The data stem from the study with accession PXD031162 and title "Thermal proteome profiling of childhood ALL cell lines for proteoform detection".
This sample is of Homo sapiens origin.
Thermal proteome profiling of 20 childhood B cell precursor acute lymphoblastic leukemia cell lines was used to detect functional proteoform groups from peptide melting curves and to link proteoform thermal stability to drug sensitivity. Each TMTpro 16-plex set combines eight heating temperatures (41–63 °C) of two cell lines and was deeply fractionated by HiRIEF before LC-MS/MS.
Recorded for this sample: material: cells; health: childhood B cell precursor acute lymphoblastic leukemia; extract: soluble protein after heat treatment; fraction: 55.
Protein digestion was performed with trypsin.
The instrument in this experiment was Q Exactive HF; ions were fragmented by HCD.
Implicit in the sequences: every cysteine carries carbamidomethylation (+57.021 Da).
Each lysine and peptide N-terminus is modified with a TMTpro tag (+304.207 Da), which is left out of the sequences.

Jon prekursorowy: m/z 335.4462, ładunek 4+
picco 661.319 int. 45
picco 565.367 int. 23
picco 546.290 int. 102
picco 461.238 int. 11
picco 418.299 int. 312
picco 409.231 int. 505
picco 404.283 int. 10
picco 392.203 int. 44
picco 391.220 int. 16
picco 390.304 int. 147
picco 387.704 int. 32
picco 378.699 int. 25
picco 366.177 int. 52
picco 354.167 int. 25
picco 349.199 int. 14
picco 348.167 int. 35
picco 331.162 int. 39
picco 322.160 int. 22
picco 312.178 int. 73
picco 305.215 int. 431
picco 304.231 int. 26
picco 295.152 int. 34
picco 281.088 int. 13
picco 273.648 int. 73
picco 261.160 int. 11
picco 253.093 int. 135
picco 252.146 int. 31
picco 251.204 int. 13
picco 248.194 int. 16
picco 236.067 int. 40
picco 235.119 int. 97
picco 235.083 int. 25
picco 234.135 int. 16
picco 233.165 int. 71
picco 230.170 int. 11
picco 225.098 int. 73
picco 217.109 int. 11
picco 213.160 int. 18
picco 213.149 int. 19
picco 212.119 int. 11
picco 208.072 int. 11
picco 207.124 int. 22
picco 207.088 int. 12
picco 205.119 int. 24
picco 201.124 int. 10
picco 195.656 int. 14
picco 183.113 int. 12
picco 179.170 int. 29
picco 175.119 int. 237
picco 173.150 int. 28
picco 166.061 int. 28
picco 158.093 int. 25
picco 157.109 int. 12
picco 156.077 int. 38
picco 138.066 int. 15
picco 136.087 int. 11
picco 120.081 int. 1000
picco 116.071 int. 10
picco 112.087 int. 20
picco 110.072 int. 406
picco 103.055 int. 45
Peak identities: {"Imm-F": 120.081, "y3": 409.231, "whole tag": 305.215, "Imm-H": 110.072, "b1": 418.299, "y1": 175.119, "a1": 390.304, "int DH": 253.093, "y4": 546.290, "int HP": 235.119, "y2": 312.178, "int DH-CO": 225.098, "y4^2": 273.648, "int FL-CO": 233.165, "int LDH": 366.177, "y5": 661.319, "y3-NH3": 392.203, "y5^2": 331.162, "y2-NH3": 295.152, "y6^2": 387.704, "y1-NH3": 158.093, "y6-H2O^2": 378.699, "y3^2": 205.119, "b2": 565.367, "int HP-CO": 207.124, "y5-H2O^2": 322.160, "Imm-R-NH3": 112.087, "y3-H2O": 391.220, "y1-H2O": 157.109, "y7^2": 461.238, "int FL": 261.160}
Top hit: LFLDHPHR
Chance of being right: 99%
Modifications: only the fixed ones | Formula: C56[13C]7H96N16[15N]2O14 | Explained intensity: 87% | Taxon: Homo sapiens | Precursor neutral mass: 1337.756 Da | Order taken from the database: none